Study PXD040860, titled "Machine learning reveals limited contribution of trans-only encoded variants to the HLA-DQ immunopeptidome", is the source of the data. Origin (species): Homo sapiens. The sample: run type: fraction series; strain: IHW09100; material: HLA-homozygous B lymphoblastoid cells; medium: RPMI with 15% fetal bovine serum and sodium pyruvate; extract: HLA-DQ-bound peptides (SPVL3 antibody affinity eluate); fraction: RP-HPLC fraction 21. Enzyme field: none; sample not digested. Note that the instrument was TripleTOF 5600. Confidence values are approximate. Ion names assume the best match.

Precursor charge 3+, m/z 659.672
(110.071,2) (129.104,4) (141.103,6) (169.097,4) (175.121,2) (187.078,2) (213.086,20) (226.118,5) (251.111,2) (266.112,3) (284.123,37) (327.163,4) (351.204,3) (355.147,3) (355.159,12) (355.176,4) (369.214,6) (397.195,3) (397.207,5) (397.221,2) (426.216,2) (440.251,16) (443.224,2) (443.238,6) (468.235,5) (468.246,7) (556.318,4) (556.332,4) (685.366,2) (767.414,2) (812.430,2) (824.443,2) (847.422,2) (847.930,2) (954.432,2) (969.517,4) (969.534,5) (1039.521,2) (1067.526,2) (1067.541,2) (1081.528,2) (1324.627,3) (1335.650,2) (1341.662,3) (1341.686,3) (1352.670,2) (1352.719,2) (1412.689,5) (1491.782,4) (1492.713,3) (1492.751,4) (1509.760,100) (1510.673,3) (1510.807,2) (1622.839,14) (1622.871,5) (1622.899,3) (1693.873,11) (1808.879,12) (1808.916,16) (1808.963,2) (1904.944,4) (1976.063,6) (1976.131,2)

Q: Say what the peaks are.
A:
ion	m/z
a2	141.103
b2	169.097
y1	175.121
internal PD	213.086
internal PAG	226.118
b3-H2O	266.112
b3	284.123
a4	327.163
b4	355.159
internal PDAL	397.207
y4-NH3	426.216
a5	440.251
y4	443.238
b5	468.246
y5	556.318
y6	685.366
y7-NH3	824.443
y15++	847.422
y15++ iso1	847.930
y8	969.517
y9-NH3	1081.528
y11-NH3	1324.627
y11	1341.662
y12	1412.689
y13-H2O	1491.782
y13-NH3	1492.713
y13	1509.760
y14	1622.839
y15	1693.873
y16	1808.916

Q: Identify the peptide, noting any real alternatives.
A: APDALPAGWEQRELPNGR
Estimated probability: 99%